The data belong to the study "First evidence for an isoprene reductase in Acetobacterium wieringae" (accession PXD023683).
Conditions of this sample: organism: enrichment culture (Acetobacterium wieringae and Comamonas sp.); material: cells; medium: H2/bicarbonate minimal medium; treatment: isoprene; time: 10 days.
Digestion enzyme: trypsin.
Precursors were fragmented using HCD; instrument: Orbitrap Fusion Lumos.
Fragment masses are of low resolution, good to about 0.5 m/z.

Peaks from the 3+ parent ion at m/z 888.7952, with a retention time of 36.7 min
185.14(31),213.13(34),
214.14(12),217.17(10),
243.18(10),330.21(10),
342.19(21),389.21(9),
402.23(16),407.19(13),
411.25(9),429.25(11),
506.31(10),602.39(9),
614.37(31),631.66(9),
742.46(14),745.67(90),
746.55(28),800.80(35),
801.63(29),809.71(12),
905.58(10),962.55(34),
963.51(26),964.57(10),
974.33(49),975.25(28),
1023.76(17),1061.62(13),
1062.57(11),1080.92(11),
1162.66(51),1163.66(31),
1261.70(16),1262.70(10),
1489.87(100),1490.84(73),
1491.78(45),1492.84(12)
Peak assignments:
185.14: a2
213.13: b2
342.19: b3
402.23: y3
602.39: b5-NH3
614.37: y5
631.66: y11 2+
742.46: y6
745.67: y13 2+
809.71: y14 2+
905.58: y7
962.55: y8
963.51: y8 isotope
974.33: y17 2+
1023.76: y18 2+
1061.62: y9
1062.57: y9 isotope
1080.92: y19 2+
1162.66: y10
1163.66: y10 isotope
1261.70: y11
1262.70: y11 isotope
1489.87: y13
1490.84: y13 isotope
Plausible peptides:
1. VLEYNVSELQPMVTVGYKPDQVR (confidence 99%)
Calculated monoisotopic mass: 2663.3629 Da; Intensity explained: 72%; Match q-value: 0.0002; Neutral mass: 2663.364 Da; Order not fixed by the main ion series: V1-L2, S7-L9, P11-M12, P19-D20, Q21-R23